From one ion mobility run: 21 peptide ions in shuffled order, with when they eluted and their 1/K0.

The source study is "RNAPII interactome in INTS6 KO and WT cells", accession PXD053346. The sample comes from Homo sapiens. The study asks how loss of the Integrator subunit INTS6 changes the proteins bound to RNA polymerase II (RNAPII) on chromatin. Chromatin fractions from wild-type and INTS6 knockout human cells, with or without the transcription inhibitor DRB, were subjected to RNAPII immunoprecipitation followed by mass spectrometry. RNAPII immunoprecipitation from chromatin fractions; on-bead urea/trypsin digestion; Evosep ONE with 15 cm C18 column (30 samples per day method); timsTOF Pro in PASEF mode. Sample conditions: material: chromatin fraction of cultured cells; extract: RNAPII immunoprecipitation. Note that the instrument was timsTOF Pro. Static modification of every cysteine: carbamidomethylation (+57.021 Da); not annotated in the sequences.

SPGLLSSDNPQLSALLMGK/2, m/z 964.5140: 39.8 min, 1/K0 1.140
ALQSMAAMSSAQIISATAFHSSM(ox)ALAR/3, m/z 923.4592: 36.8 min, 1/K0 1.159
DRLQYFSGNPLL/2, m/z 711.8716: 35.6 min, 1/K0 0.951
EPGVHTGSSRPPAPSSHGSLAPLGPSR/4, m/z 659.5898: 14.0 min, 1/K0 0.914
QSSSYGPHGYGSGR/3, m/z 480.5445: 8.5 min, 1/K0 0.816
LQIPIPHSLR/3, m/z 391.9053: 26.8 min, 1/K0 0.775
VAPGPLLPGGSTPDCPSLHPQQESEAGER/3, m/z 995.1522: 24.1 min, 1/K0 1.055
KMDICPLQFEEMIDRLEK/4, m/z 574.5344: 40.2 min, 1/K0 0.843
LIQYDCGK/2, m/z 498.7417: 12.8 min, 1/K0 0.811
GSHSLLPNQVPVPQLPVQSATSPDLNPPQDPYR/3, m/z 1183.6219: 34.6 min, 1/K0 1.099
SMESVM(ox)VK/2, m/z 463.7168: 11.6 min, 1/K0 0.774
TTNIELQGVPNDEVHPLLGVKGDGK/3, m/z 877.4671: 25.8 min, 1/K0 0.996
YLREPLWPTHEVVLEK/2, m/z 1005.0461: 26.2 min, 1/K0 1.153
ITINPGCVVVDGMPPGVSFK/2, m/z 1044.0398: 37.4 min, 1/K0 1.144
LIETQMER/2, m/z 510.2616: 13.8 min, 1/K0 0.815
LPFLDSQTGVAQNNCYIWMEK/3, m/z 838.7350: 38.7 min, 1/K0 0.947
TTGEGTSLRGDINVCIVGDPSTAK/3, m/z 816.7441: 24.5 min, 1/K0 0.940
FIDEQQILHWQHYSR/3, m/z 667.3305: 27.4 min, 1/K0 0.918
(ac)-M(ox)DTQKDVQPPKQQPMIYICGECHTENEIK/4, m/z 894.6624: 22.2 min, 1/K0 1.035
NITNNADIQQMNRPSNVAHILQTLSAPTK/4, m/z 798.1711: 32.3 min, 1/K0 0.946
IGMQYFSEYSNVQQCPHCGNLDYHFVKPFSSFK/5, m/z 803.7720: 31.7 min, 1/K0 0.984